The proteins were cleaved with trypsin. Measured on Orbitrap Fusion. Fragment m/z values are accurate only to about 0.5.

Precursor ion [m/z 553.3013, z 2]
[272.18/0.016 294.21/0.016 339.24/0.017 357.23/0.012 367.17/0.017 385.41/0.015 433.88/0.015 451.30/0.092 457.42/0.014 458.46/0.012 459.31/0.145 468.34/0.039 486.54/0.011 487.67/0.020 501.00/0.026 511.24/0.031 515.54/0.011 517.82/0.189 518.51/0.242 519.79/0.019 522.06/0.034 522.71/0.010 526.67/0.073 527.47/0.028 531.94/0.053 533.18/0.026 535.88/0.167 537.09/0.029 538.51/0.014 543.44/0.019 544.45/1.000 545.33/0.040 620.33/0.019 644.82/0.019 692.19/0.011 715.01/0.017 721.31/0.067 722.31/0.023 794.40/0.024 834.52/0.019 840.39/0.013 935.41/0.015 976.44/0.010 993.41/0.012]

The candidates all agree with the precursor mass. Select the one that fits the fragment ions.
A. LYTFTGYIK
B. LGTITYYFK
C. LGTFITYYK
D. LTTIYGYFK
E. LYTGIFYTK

B fits best.

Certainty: 0.99
Fragment assignments:
m/z 544.45: p-H2O 2+
m/z 459.31: y(7)-H2O 2+
m/z 721.31: y(5)
m/z 794.40: b(7)-H2O
m/z 722.31: y(5) M+1